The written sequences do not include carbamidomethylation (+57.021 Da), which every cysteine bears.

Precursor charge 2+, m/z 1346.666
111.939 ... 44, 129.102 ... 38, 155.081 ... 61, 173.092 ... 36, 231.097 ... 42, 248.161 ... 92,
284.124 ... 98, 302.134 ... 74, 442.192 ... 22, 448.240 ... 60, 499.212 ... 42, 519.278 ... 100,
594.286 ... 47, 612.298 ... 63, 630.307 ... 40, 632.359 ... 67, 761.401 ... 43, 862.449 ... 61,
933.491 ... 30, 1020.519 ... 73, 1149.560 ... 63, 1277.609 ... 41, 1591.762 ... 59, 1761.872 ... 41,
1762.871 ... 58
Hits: {"ATELGSAATEGLSNLQESATELAAETK": "firm"}
PTMs: none; Formula: C111H186N30O47; Share of listed intensity explained: 89%; Precursor neutral mass: 2691.317 Da; Order not fixed by the main ion series: A1-T2, L4-A7, A8-E10, G11-L12, S13-L15, A24-E25, T26-K27
Ions assigned: 129.10 -> y1-H2O | 155.08 -> b2-H2O | 173.09 -> b2 | 231.10 -> int. TE | 248.16 -> y2 | 284.12 -> b3-H2O | 302.13 -> b3 | 448.24 -> y4 | 519.28 -> y5 | 612.30 -> b7-H2O | 630.31 -> b7 | 632.36 -> y6 | 761.40 -> y7 | 862.45 -> y8 | 933.49 -> y9 | 1020.52 -> y10 | 1149.56 -> y11 | 1277.61 -> y12 | 1591.76 -> y15 | 1761.87 -> y17 | 1762.87 -> y17 isotope

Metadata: The specimen is from Synechococcus elongatus PCC 7942 = FACHB-805. Experimental condition: strain: PCC 7942; material: isolated thylakoid membranes; genotype: wild type; medium: BG11; treatment: growth light (40 µmol photons m-2 s-1); time: 14 days. Cleavage enzyme: trypsin. The mass spectrometer was Q Exactive.